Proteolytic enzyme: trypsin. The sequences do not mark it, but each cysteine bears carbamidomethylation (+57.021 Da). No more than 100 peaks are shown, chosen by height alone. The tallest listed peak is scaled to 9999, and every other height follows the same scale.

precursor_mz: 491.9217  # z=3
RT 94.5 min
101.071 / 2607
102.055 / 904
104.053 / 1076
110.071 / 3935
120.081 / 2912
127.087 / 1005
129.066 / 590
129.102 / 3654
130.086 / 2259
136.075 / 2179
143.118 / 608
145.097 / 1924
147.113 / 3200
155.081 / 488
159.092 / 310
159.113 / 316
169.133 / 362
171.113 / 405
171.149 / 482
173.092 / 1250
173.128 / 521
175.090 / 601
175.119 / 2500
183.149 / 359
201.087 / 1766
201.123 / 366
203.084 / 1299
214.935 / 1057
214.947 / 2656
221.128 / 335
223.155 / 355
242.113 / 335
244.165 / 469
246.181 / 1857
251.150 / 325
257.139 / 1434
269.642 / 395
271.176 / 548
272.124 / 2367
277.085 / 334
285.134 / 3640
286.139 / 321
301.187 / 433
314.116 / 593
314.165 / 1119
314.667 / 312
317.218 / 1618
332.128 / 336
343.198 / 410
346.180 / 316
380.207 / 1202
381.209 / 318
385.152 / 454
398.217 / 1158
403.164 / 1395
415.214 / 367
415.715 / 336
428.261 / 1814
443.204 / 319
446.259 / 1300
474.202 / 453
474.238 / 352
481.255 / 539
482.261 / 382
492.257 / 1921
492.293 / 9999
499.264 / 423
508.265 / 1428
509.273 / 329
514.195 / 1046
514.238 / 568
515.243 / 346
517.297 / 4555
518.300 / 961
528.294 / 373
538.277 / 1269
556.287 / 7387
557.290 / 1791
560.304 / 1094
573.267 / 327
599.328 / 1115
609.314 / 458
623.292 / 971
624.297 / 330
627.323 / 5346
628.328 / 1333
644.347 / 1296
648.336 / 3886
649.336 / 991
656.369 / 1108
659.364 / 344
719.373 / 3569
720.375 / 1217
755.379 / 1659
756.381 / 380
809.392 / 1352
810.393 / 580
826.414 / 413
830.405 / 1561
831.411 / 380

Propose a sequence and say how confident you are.
HFITGAQAMAEAVK (very high)

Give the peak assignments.
| m/z | ion |
|---|---|
| 147.113 | y1 |
| 246.181 | y2 |
| 317.218 | y3 |
| 159.113 | y3++ |
| 446.259 | y4 |
| 517.297 | y5 |
| 648.336 | y6 |
| 719.373 | y7 |
| 285.134 | b2 |
| 398.217 | b3 |
| 499.264 | b4 |
| 556.287 | b5 |
| 627.323 | b6 |
| 314.165 | b6++ |
| 755.379 | b7 |
| 826.414 | b8 |
| 129.102 | y1-H2O |
| 130.086 | y1-NH3 |
| 830.405 | y8-NH3 |
| 415.214 | y8-H2O++ |
| 380.207 | b3-H2O |
| 481.255 | b4-H2O |
| 538.277 | b5-H2O |
| 269.642 | b5-H2O++ |
| 609.314 | b6-H2O |
| 809.392 | b8-NH3 |
| 257.139 | a2 |
| 528.294 | a5 |
| 599.328 | a6 |
| 129.066 | GA internal |
| 143.118 | AV-CO internal |
| 171.113 | AV internal |
| 173.092 | AE-CO internal |
| 175.090 | AM-CO internal |
| 201.087 | AE internal |
| 203.084 | AM internal |
| 272.124 | AEA internal |
| 314.116 | MAE-H2O internal |
| 332.128 | MAE internal |
| 343.198 | ITGA internal |
| 403.164 | AMAE internal |
| 101.071 | imm(Q) |
| 102.055 | imm(E) |
| 104.053 | imm(M) |
| 110.071 | imm(H) |
| 120.081 | imm(F) |
| 286.139 | b2 isotope |
| 314.667 | b6++ isotope |
| 381.209 | b3-H2O isotope |
| 415.715 | y8-H2O++ isotope |
| 518.300 | y5 isotope |
| 557.290 | b5 isotope |
| 628.328 | b6 isotope |
| 649.336 | y6 isotope |
| 720.375 | y7 isotope |
| 756.381 | b7 isotope |
| 810.393 | b8-NH3 isotope |
| 831.411 | y8-NH3 isotope |

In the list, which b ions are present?
b2, b3, b4, b5, b6, b7 and b8.